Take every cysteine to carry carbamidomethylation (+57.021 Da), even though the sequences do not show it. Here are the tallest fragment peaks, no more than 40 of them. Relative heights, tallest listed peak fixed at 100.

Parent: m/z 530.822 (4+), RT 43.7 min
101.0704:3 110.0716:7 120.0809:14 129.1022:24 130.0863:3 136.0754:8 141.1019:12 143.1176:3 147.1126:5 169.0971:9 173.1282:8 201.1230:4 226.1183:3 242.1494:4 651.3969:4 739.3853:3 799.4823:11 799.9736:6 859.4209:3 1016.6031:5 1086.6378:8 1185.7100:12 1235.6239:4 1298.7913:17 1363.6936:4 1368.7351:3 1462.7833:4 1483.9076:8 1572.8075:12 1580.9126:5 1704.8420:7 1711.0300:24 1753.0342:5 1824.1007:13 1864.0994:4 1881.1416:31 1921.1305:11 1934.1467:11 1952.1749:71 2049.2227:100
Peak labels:
mz,ion
147.11,y1 +K
1086.64,y9
1185.71,y10 +V
1298.79,y11 +L
1483.91,y13 +GK
799.48,y14(2+) +N
1711.03,y15 +L
1881.14,y17 +GI
1952.17,y18 +A
651.40,y18(3+)
2049.22,y19 +P
169.10,b2 +AP
129.10,y1-18
130.09,y1-17
1580.91,y14-17
1864.10,y17-17
1016.60,y19-17(2+)
141.10,a2
226.12,PAG internal
242.15,QI internal
101.07,imm Q
Candidate: APAGILNGKLVSAQIRDRLK
Probability: 0.99
Other possibilities: nothing close
Modifications: none
Formula: C93H166N30O26
Theoretical neutral mass: 2119.2590 Da
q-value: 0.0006
Protein: C-1-tetrahydrofolate synthase, cytoplasmic (Mthfd1, Q922D8)
Location: 2-21
Protein's organism: Mus musculus
Residues whose order the peaks leave open: G4-I5, G8-K9, S12-L19

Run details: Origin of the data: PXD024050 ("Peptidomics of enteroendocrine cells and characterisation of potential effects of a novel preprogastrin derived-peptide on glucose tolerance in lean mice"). This sample is of Mus musculus origin. The proteins were cleaved with trypsin. The experiment used Q Exactive as its mass spectrometer.